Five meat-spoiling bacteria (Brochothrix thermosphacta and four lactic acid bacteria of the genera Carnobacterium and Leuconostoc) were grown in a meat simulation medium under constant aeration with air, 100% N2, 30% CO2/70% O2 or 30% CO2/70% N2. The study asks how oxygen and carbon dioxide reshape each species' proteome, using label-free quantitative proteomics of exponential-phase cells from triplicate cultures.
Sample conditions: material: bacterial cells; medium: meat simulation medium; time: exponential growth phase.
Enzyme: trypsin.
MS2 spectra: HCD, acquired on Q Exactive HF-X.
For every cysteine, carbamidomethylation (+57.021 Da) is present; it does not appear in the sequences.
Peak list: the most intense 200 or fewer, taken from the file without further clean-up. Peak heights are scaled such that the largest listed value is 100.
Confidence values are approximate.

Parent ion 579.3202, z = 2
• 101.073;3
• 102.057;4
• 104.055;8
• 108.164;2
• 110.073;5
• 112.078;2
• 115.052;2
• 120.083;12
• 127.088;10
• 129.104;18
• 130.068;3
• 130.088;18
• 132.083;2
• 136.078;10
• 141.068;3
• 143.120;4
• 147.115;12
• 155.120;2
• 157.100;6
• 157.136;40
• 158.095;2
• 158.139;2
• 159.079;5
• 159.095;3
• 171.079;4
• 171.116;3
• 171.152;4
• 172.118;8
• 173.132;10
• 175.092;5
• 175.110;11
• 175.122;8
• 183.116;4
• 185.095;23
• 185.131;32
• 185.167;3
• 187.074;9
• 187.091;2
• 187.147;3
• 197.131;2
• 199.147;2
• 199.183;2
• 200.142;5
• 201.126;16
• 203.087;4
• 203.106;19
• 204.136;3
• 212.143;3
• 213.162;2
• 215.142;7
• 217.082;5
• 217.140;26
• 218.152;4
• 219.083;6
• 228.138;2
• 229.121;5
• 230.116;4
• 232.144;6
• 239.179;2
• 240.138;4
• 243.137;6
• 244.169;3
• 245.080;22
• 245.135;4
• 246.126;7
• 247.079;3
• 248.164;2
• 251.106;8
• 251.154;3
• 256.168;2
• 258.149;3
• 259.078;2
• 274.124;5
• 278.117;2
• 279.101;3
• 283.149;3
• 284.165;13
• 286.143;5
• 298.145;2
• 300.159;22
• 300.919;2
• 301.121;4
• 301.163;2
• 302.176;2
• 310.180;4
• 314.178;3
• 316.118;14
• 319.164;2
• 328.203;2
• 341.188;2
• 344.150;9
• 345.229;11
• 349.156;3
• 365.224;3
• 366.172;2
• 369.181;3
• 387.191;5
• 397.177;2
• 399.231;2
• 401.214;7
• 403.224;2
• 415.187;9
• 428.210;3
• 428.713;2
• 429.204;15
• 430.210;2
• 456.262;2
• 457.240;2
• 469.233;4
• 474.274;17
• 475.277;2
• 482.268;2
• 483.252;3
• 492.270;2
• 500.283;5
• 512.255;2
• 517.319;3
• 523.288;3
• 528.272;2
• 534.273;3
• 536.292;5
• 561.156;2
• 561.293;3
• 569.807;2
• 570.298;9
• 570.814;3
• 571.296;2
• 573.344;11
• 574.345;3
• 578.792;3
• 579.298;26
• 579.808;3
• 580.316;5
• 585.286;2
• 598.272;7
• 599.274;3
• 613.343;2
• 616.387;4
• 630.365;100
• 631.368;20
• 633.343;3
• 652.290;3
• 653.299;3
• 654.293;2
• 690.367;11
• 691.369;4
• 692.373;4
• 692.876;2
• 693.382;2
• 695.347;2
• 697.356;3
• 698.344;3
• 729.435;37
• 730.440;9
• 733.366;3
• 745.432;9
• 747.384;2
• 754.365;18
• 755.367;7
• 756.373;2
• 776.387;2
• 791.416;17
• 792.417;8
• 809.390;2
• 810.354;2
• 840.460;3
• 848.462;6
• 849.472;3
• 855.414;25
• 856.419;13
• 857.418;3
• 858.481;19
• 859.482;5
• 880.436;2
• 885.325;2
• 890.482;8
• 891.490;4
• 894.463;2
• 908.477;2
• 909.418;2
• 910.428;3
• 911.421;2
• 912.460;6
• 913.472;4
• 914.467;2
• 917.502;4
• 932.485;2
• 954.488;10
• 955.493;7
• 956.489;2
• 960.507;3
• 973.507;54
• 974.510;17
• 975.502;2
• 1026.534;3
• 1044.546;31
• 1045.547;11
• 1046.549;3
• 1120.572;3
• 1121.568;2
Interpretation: IADEVGVELGR
How sure: 99%
Molecular formula: C49H84N14O18; Precursor mass error: +14.7 ppm; Intensity explained: 47%; From protein: Ribose-phosphate pyrophosphokinase (prs, A0A2R8A412); Location: 25-35; Species: Carnobacterium divergens; Neutral mass: 1156.626 Da; Residues the ladder does not order: none
Labelled peaks: 175.122 = y1 +R, 232.144 = y2 +G, 345.229 = y3 +L, 474.274 = y4 +E, 573.344 = y5 +V, 630.365 = y6 +G, 729.435 = y7 +V, 365.224 = y7²⁺, 858.481 = y8 +E, 973.507 = y9 +D, 1044.546 = y10 +A, 185.131 = b2 +IA, 300.159 = b3 +D, 429.204 = b4 +E, 528.272 = b5 +V, 158.095 = y1-NH3, 328.203 = y3-NH3, 456.262 = y4-H2O, 613.343 = y6-NH3, 1026.534 = y10-H2O, 908.477 = b9-H2O, 157.136 = a2, 129.104 = internal-VG-CO, 143.120 = internal-LG-CO, 157.100 = internal-VG, 159.079 = internal-AD-CO, 171.116 = internal-LG, 187.074 = internal-AD, 201.126 = internal-EV-CO, 215.142 = internal-EL-CO, 229.121 = internal-EV, 243.137 = internal-EL, 245.080 = internal-DE, 256.168 = internal-VGV, 286.143 = internal-EVG, 316.118 = internal-ADE, 344.150 = internal-DEV, 399.231 = internal-GVEL, 415.187 = internal-ADEV, 102.057 = immonium E, 158.139 = a2 13C, 301.163 = b3 13C, 430.210 = b4 13C, 475.277 = y4 13C, 574.345 = y5 13C, 631.368 = y6 13C, 730.440 = y7 13C, 859.482 = y8 13C, 974.510 = y9 13C, 1045.547 = y10 13C, 1046.549 = y10 13C2